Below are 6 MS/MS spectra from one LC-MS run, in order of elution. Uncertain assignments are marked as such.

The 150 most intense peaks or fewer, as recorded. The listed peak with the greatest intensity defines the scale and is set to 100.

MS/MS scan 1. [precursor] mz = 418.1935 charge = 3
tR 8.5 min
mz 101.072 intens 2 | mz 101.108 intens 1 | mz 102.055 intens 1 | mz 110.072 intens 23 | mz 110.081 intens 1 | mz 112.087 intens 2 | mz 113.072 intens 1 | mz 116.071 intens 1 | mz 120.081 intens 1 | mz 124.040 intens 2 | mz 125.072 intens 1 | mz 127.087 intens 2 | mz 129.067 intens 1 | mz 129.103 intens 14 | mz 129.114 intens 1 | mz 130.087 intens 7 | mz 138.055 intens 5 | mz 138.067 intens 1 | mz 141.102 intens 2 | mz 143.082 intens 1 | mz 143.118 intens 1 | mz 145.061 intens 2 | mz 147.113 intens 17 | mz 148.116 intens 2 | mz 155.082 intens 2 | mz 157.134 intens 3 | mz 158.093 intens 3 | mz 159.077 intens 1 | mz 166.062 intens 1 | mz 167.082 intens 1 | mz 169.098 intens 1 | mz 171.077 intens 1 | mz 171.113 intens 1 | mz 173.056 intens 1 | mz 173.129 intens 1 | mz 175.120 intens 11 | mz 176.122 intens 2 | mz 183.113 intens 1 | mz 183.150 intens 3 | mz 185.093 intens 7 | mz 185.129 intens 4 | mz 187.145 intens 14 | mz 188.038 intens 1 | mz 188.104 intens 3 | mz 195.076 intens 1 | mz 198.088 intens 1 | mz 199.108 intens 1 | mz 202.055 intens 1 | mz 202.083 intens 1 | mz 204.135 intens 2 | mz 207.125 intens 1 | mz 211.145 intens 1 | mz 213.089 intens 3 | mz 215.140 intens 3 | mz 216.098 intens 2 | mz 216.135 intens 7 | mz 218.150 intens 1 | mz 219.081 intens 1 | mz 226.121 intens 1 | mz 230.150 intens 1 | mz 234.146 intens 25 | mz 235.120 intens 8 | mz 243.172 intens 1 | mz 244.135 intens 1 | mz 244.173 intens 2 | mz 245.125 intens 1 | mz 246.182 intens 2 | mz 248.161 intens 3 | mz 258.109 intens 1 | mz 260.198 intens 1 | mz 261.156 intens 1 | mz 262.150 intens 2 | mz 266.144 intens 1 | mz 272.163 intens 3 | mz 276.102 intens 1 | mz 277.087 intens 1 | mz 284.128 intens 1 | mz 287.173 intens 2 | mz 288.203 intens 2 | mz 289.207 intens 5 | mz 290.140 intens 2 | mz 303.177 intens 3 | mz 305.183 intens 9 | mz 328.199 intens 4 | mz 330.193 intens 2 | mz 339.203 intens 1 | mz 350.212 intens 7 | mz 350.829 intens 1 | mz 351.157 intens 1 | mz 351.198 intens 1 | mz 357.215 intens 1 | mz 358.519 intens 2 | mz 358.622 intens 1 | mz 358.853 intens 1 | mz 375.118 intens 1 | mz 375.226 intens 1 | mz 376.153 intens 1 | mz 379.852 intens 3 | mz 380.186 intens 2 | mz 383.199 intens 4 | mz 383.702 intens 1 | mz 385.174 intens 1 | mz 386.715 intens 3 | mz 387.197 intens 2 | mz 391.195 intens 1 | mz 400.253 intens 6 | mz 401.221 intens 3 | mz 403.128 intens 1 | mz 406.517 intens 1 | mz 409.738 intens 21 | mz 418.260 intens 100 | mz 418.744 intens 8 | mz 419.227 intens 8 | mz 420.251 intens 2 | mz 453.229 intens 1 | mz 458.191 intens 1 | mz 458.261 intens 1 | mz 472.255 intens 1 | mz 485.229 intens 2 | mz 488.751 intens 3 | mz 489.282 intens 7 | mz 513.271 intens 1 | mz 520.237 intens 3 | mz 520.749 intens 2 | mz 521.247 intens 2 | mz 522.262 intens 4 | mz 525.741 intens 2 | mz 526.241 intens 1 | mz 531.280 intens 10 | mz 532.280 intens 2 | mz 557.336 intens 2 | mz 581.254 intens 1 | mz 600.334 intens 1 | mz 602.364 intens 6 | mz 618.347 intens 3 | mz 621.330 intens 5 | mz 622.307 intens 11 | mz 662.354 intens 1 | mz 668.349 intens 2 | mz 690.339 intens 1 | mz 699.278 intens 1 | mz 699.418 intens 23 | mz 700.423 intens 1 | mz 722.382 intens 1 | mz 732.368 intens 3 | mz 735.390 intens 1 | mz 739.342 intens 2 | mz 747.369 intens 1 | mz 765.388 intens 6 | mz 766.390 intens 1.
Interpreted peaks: 110.072 imm H; 147.113 y1; 129.103 y1-H2O; 531.280 y5; 305.183 y3; 185.093 a2; 130.087 y1-NH3; 765.388 y7; 383.199 y7²⁺; 379.852 y11³⁺; 488.751 y10-CH4SO²⁺; 213.089 b2; 520.749 y10²⁺; 485.229 y9²⁺; 521.247 y10²⁺ M+1; 287.173 y3-H2O; 532.280 y5 M+1; 204.135 y2; 380.186 y11³⁺ M+1; 148.116 y1 M+1; 266.144 y5²⁺; 766.390 y7 M+1; 102.055 imm E; 383.702 y7²⁺ M+1; 453.229 y9-CH4SO²⁺; 276.102 internal AGM(+15.99); 226.121 internal PAG; 195.076 b2-H2O; 385.174 internal PETG; 284.128 b3; 513.271 y5-H2O; 101.108 imm K
Possible identities:
1) DPAGM(+15.99)PHPETGK (secure)
Chemical formula: C52H81N15O19S
Monoisotopic mass: 1251.5554 Da
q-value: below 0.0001
Source protein: Bifunctional 3'-phosphoadenosine 5'-phosphosulfate synthase 1 (PAPSS1, O43252)
Measured neutral mass: 1251.559 Da
Order taken from the database: G4-M5, P6-H7, P8-E9

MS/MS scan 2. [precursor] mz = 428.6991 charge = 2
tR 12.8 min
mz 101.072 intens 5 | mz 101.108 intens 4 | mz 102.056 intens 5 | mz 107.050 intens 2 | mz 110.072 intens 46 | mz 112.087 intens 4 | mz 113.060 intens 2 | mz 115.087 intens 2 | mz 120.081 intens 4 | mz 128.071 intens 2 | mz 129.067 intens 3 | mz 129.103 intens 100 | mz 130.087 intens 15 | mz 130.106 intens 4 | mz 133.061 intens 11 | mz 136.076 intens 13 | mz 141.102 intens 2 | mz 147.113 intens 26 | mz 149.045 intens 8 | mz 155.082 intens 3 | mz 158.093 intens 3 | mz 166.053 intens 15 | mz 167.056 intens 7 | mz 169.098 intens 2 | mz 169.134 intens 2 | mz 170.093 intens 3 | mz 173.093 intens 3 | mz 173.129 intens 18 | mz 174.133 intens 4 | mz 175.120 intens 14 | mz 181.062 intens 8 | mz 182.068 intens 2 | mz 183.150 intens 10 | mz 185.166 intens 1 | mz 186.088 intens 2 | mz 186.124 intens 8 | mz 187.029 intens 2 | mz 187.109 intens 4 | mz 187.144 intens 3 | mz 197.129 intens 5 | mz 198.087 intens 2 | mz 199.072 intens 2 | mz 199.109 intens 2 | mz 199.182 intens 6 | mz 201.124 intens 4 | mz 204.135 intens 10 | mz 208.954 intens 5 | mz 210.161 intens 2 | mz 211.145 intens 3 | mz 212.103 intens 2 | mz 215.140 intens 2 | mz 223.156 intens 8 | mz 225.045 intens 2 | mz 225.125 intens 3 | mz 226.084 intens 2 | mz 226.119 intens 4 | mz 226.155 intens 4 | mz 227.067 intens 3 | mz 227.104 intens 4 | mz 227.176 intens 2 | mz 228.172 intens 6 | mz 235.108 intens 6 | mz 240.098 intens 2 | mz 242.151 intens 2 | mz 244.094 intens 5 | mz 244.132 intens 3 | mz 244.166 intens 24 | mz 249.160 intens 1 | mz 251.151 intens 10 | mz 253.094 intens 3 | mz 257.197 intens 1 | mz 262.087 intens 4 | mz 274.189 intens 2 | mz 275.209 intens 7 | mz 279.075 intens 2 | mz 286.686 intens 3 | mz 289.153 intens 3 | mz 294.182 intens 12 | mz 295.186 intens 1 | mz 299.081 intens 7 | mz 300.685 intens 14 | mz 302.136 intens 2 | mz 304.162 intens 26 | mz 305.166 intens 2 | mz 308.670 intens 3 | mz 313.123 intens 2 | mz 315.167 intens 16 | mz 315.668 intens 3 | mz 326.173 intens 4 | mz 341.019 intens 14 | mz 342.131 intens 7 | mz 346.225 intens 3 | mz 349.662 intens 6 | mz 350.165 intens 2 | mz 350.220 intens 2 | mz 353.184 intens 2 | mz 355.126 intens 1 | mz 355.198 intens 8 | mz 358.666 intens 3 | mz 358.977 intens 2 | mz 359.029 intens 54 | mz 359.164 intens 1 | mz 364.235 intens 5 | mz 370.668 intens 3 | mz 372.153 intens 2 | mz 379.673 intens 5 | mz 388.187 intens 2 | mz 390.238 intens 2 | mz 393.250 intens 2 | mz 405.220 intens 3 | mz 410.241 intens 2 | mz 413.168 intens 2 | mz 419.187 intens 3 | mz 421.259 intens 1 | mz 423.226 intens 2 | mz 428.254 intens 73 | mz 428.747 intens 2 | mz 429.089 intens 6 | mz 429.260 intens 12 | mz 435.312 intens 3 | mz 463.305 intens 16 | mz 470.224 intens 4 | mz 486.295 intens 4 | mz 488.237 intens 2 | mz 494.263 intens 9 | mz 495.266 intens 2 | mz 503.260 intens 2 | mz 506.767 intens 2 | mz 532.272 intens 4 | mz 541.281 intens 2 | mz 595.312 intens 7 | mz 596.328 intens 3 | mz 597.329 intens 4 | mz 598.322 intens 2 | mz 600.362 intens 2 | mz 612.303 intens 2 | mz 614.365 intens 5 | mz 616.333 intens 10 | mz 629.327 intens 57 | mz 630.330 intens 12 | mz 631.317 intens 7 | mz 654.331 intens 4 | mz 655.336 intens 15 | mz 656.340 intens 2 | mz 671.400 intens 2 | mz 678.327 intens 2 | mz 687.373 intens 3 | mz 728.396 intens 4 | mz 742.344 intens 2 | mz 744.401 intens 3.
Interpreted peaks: 129.103 y1-H2O; 147.113 y1; 130.087 y1-NH3; 294.182 y2; 494.263 y4; 595.312 y5; 102.056 imm E; 120.081 imm F; 101.108 imm K; 130.106 y1-H2O M+1; 262.087 b2; 289.153 y5-H2O²⁺; 423.226 y3; 742.344 y6; 198.087 b2-CH4SO; 495.266 y4 M+1; 295.186 y2 M+1
Possible identities:
1) NM(+15.99)TAEFK (probable)
Chemical formula: C36H57N9O13S
Monoisotopic mass: 855.3797 Da
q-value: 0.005
Source protein: Ribosomal RNA processing protein 1 homolog B (RRP1B, Q14684)
Measured neutral mass: 855.384 Da
Order taken from the database: none
Likely co-fragmented peptide: HLLVHAPEDKK, 3+, precursor 429.58. Ions: 251.151 b2; 275.209 y2; 364.235 b3; 390.238 y3; 463.305 b4; 600.362 b5; 616.333 y5; 671.400 b6; 687.373 y6

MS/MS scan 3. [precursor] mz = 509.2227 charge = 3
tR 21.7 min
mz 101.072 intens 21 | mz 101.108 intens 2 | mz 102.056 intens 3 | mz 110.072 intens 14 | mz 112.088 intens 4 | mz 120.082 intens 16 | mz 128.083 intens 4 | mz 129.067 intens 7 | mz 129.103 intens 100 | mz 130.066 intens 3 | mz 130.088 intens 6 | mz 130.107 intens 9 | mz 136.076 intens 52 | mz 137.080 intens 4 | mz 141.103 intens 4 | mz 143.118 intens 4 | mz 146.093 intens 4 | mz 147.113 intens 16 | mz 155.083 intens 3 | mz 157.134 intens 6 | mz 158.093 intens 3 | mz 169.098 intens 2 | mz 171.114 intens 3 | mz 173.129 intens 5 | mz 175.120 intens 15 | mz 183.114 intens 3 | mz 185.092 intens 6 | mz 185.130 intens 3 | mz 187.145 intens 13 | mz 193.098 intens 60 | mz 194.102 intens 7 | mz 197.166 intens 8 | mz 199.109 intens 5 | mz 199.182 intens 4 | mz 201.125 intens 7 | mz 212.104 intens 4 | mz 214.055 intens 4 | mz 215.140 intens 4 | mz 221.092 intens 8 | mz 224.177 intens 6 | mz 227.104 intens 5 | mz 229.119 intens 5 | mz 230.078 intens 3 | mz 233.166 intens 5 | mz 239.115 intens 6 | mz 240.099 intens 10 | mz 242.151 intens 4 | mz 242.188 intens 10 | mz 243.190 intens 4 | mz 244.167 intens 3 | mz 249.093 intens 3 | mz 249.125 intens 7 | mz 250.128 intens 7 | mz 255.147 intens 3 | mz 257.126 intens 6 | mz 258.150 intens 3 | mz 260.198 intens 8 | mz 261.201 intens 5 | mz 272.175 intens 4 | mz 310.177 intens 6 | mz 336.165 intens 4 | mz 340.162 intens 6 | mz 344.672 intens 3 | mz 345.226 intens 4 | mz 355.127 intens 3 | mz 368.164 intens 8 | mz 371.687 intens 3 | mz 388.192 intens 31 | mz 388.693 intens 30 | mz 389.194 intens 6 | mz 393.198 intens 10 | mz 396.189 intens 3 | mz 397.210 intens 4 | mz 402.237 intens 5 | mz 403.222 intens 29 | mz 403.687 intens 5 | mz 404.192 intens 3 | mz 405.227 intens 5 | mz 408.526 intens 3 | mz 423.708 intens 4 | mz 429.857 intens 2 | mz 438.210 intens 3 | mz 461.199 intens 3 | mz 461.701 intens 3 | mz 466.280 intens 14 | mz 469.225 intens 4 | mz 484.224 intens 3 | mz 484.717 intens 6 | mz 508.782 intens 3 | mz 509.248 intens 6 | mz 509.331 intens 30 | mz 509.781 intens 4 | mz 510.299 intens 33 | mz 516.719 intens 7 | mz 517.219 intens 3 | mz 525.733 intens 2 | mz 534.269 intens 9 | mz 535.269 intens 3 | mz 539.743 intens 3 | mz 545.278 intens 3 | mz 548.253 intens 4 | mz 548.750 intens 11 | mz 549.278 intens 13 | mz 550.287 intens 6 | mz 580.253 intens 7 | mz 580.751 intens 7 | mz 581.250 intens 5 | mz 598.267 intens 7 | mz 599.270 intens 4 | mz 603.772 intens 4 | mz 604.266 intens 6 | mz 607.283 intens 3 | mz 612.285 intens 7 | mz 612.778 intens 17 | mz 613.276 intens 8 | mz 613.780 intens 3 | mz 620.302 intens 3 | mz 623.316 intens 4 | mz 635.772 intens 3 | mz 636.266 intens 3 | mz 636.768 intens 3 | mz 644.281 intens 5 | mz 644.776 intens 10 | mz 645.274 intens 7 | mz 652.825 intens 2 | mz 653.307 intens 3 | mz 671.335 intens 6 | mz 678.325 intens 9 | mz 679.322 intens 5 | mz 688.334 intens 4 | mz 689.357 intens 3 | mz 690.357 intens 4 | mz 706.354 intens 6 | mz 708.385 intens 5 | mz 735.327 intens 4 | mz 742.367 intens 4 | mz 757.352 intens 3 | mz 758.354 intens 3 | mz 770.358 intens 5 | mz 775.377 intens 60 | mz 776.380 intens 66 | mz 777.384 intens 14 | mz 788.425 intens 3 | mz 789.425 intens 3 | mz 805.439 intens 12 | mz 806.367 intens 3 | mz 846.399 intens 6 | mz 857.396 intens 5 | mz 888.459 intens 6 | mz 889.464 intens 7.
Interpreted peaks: 193.098 a2; 136.076 imm Y; 101.072 imm Q; 120.082 imm F; 175.120 y1; 110.072 imm H; 644.776 y10-NH3²⁺; 534.269 y4-CH4SO; 368.164 y5²⁺; 221.092 b2; 598.267 y4; 580.253 y4-H2O; 645.274 y10-NH3²⁺ M+1; 516.719 y8-NH3²⁺; 194.102 a2 M+1; 857.396 y7-CH4SO; 405.227 y3-CH4SO; 644.281 y10-H2O²⁺; 403.687 y6²⁺; 735.327 y5; 742.367 y6-CH4SO; 336.165 y5-CH4SO²⁺; 137.080 imm Y M+1; 112.088 imm R-NH3; 469.225 y3; 599.270 y4 M+1; 461.199 y7²⁺; 102.056 imm E; 404.192 y6²⁺ M+1; 371.687 y6-CH4SO²⁺; 517.219 y8-NH3²⁺ M+1; 806.367 y6; 535.269 y4-CH4SO M+1; 461.701 y7²⁺ M+1; 158.093 y1-NH3
Possible identities:
1) GYQQQDAHEFM(+15.99)R (secure)
Chemical formula: C64H92N20O22S
Monoisotopic mass: 1524.6416 Da
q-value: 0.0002
Source protein: Ubiquitin carboxyl-terminal hydrolase 3 (USP3, Q9Y6I4)
Measured neutral mass: 1524.646 Da
Order taken from the database: G1-Y2, F10-M11

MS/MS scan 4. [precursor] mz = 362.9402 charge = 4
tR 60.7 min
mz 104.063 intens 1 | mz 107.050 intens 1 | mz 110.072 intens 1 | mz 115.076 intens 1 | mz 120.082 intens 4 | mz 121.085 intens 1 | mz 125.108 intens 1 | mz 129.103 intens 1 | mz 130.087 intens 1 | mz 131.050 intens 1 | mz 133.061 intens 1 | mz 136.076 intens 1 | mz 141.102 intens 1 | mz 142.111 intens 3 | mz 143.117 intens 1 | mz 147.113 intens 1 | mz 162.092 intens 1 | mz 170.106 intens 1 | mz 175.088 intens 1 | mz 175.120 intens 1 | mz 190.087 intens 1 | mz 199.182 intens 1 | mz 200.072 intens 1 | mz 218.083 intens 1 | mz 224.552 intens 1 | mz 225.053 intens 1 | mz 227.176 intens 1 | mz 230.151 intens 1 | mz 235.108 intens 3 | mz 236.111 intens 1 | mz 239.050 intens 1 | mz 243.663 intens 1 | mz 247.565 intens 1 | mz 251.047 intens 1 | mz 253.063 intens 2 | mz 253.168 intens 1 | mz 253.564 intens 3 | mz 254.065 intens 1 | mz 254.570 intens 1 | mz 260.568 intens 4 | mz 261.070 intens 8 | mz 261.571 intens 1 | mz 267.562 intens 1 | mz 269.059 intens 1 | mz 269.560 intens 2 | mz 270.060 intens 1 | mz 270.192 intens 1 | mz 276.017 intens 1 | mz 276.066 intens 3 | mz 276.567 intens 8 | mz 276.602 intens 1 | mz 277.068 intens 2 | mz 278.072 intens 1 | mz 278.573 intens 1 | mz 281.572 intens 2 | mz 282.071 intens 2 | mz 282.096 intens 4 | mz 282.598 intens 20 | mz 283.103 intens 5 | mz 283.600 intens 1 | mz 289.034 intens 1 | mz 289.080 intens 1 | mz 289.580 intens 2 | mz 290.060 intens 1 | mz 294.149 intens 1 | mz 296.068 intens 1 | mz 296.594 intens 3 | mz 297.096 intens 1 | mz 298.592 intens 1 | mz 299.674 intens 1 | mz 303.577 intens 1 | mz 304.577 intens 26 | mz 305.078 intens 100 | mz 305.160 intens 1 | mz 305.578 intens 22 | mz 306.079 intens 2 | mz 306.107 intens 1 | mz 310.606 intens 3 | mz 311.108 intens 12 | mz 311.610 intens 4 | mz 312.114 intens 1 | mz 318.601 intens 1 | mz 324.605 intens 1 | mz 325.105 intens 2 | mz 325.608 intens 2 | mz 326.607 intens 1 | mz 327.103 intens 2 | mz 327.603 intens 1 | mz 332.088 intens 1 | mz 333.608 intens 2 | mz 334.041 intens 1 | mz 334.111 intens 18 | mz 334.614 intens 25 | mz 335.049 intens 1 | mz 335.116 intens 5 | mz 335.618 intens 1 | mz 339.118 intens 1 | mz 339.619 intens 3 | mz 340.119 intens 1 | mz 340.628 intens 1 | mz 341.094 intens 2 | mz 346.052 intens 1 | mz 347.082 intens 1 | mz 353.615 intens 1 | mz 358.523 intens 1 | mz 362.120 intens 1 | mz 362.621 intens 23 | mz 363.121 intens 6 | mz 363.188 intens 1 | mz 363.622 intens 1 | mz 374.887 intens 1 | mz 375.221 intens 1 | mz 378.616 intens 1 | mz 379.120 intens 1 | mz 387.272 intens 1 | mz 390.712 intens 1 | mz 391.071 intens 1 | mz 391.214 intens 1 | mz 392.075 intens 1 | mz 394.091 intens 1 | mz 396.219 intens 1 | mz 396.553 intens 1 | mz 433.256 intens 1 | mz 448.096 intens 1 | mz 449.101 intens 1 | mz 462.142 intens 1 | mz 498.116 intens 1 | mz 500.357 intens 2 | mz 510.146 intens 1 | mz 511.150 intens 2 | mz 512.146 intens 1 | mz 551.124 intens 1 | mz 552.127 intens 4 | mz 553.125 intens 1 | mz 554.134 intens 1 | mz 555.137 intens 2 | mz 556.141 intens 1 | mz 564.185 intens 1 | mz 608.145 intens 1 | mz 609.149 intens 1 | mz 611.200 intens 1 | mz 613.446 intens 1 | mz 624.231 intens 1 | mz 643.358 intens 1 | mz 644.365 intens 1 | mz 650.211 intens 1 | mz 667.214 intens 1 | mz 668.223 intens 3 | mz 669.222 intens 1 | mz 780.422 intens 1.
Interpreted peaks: 120.082 imm F; 235.108 a2; 110.072 imm H; 129.103 y1-H2O; 396.219 y9³⁺; 396.553 y9³⁺ M+1; 147.113 y1; 121.085 imm F M+1; 236.111 a2 M+1; 358.523 y8³⁺; 230.151 y2-CH4SO; 294.149 y2; 130.087 y1-NH3
Possible identities:
1) DFLRPFEHIM(+15.99)K (uncertain)
Measured neutral mass: 1447.732 Da

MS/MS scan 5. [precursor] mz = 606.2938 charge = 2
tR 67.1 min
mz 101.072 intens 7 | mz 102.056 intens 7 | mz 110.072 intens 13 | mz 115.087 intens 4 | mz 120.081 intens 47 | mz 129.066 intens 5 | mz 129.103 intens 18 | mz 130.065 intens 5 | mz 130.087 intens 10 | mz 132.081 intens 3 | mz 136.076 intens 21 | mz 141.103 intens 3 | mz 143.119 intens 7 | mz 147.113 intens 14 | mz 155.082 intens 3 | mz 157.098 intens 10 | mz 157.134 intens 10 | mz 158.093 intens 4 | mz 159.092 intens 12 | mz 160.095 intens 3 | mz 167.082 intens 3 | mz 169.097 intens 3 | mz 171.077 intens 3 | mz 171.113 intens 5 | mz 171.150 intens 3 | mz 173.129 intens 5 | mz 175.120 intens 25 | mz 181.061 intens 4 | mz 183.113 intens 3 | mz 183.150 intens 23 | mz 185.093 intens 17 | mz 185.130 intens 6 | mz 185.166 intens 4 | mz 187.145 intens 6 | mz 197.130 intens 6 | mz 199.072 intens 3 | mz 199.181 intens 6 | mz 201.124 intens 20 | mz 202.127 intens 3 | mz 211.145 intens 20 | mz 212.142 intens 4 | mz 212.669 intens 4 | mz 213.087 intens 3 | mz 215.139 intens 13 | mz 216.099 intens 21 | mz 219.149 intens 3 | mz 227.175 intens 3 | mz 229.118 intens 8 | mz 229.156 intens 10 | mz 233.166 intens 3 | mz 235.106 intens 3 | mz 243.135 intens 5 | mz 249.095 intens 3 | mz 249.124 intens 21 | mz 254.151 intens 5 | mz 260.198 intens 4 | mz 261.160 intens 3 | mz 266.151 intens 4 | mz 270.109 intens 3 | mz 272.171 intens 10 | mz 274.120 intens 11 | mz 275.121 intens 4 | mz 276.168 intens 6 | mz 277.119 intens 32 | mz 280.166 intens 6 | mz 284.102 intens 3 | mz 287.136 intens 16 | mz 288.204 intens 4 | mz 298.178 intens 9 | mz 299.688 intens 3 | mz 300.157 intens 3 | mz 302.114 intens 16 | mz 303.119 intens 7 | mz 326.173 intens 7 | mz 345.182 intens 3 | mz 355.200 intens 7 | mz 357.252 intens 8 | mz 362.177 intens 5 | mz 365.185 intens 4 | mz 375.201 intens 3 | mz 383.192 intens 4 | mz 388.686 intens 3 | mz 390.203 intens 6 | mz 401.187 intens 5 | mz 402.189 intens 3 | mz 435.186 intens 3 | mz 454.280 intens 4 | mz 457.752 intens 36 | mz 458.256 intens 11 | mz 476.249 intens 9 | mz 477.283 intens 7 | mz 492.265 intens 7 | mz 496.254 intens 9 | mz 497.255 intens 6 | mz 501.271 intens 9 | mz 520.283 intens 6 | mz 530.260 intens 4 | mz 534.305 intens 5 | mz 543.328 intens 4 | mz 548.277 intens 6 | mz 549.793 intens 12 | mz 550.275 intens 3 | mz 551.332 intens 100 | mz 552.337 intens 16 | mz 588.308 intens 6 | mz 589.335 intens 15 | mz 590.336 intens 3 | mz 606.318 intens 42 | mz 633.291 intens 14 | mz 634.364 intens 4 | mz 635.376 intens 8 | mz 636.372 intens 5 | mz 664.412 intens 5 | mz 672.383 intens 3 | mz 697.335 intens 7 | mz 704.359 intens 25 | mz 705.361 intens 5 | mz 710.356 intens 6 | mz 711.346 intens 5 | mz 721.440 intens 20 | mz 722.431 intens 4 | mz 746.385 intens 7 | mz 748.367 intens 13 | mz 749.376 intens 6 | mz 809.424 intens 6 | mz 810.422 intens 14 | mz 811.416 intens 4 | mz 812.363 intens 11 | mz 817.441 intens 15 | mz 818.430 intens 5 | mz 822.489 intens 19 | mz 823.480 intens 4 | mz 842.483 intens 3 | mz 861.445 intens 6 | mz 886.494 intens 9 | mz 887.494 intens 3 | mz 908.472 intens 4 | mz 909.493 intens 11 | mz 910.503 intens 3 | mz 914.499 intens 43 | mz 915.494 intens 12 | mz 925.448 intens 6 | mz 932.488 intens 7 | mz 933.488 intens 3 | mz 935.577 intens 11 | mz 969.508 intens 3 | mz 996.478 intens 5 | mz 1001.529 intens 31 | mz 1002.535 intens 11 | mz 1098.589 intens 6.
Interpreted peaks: 120.081 imm F; 175.120 y1; 216.099 b2; 287.136 b3; 748.367 y6-CH4SO; 812.363 y6; 932.488 y8-CH4SO; 697.335 y5; 749.376 y6-CH4SO M+1; 925.448 y7; 861.445 y7-CH4SO; 996.478 y8; 158.093 y1-NH3; 383.192 b4-NH3; 933.488 y8-CH4SO M+1; 199.072 b2-NH3; 270.109 b3-NH3
Possible identities:
1) TNAIDFLM(+15.99)DR (probable)
Chemical formula: C51H82N14O18S
Monoisotopic mass: 1210.5652 Da
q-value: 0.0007
Source protein: UDP-glucose:glycoprotein glucosyltransferase 2 (UGGT2, Q9NYU1)
Measured neutral mass: 1210.573 Da
Order taken from the database: T1-N2, F6-D9
Likely co-fragmented peptide: LPSPLDITAER, 2+, precursor 606.34. Ions: 211.145 b2; 298.178 b3; 375.201 y3; 476.249 y4; 589.335 y5; 704.359 y6; 817.441 y7; 914.499 y8; 1001.529 y9; 1098.589 y10

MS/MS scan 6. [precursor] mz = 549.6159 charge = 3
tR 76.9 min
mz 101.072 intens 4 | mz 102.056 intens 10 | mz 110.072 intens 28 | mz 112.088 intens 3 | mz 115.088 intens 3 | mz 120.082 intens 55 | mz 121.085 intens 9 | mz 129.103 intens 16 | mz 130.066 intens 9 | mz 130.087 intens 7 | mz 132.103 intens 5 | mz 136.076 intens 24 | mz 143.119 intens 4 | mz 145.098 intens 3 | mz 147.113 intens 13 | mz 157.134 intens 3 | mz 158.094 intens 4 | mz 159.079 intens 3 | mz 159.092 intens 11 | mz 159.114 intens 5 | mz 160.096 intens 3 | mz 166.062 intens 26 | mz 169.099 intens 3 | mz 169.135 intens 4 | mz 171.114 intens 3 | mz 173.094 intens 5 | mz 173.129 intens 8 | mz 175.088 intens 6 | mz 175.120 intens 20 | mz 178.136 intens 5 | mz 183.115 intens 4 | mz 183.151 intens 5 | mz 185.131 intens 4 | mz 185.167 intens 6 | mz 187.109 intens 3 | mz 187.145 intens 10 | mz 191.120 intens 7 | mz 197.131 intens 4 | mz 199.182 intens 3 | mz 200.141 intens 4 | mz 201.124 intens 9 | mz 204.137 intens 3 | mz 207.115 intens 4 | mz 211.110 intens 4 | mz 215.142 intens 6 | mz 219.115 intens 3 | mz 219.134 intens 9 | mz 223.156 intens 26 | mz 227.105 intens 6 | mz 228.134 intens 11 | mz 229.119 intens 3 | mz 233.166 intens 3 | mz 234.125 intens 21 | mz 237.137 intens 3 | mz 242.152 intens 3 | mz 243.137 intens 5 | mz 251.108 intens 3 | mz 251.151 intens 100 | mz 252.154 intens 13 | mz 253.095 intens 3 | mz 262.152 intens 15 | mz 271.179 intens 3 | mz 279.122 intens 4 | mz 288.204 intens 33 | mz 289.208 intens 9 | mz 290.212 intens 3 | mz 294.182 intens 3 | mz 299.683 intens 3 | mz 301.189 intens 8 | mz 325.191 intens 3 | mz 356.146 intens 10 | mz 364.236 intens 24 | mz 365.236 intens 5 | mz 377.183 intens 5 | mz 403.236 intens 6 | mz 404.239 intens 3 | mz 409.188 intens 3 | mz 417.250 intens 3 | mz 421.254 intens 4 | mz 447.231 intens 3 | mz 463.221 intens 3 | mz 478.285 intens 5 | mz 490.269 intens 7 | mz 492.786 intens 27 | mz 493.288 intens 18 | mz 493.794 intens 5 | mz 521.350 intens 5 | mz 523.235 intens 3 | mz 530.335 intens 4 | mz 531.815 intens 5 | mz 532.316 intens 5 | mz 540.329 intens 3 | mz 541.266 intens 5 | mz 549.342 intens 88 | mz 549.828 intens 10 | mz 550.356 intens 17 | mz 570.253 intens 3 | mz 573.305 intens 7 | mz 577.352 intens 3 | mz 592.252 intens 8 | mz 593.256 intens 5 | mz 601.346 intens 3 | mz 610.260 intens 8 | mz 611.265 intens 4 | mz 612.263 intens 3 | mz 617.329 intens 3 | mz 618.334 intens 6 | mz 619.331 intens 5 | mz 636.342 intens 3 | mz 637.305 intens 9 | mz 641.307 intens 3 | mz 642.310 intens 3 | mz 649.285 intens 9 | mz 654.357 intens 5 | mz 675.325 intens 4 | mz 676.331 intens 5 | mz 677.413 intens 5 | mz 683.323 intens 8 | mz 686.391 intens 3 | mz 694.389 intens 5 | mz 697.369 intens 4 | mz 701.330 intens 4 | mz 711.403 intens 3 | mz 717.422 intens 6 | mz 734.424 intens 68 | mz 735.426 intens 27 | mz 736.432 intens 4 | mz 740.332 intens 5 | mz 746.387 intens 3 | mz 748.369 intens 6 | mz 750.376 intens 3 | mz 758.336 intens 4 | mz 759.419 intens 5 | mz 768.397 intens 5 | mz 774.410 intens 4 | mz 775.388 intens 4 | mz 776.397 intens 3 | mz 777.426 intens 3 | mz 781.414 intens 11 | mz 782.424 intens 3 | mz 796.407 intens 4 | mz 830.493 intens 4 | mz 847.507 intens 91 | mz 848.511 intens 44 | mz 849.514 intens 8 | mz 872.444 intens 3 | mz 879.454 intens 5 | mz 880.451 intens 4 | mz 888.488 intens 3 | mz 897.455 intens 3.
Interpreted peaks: 110.072 imm H; 175.120 y1; 262.152 y2; 637.305 y5; 201.124 a2; 683.323 b6; 573.305 y5-CH4SO; 490.269 y4; 879.454 b8-H2O; 377.183 y3; 158.094 y1-NH3; 880.451 b8-H2O M+1; 211.110 b2-H2O; 796.407 b7; 750.376 y6; 636.342 y11²⁺; 229.119 b2; 686.391 y6-CH4SO; 112.088 imm R-NH3; 897.455 b8
Possible identities:
1) DLM(+15.99)HGLITLM(+15.99)LDSR (probable)
Chemical formula: C69H119N19O23S2
Monoisotopic mass: 1645.8168 Da
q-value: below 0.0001
Source protein: Cytoskeleton-associated protein 5 (CKAP5, Q14008)
Measured neutral mass: 1645.826 Da
Order taken from the database: D1-L2, H4-L6

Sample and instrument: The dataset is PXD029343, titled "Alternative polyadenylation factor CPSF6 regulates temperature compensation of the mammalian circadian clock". Source organism: Homo sapiens. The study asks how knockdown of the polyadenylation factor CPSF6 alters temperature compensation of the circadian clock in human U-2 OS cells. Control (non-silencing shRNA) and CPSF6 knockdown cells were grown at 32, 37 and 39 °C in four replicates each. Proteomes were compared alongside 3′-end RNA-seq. Sample conditions: strain: U-2 OS; material: cells. Proteins were digested with trypsin. Setup: Q Exactive HF, HCD.